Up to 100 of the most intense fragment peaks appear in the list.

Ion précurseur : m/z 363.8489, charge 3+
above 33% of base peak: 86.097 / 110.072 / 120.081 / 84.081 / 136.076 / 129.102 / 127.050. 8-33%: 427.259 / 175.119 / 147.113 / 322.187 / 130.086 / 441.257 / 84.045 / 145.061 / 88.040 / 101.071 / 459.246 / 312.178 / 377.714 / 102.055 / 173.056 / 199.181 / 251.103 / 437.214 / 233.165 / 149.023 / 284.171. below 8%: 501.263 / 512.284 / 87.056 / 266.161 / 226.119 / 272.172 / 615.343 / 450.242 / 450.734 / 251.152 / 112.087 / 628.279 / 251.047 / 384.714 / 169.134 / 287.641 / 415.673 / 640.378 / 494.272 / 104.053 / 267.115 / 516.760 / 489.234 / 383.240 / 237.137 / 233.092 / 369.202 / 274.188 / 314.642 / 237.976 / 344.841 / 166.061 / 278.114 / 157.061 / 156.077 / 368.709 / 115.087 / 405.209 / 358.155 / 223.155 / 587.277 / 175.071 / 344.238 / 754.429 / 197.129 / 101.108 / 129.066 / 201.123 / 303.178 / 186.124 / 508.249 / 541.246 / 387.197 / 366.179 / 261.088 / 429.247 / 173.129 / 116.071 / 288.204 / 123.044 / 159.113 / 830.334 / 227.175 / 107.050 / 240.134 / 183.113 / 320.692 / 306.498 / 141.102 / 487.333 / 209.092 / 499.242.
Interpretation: GDYNKEVHK, very strong, 99%
Formula: C47H72N14O16 | Calculated monoisotopic mass: 1088.5251 Da | Bonds covered: 8 of 8 | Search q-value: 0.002 | Protein's organism: Homo sapiens | Specificity: one end was not made by the enzyme
Annotated peaks: 84.045 (immonium E-H2O) | 84.081 (immonium K-NH3) | 87.056 (immonium N) | 88.040 (immonium D) | 101.108 (immonium K) | 102.055 (immonium E) | 110.072 (immonium H) | 129.102 (y1-H2O+) | 130.086 (y1-NH3+) | 136.076 (immonium Y) | 145.061 (a2+) | 147.113 (y1+) | 173.056 (b2+) | 266.161 (y2-H2O+) | 284.171 (y2+) | 306.498 (y7+++) | 312.178 (y5-NH3++) | 320.692 (y5++) | 344.841 (y8+++) | 366.179 (internal-EVH) | 368.709 (y6-H2O++) | 369.202 (y6-NH3++) | 377.714 (y6++) | 383.240 (y3+) | 450.242 (y7-H2O++) | 450.734 (y7-NH3++) | 459.246 (y7++) | 494.272 (y4-H2O+) | 508.249 (y8-NH3++) | 512.284 (y4+) | 516.760 (y8++) | 640.378 (y5+)

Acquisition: Organisms in this study: Homo sapiens and Mus musculus. The proteins had been digested by trypsin. Spectrometer: Q Exactive.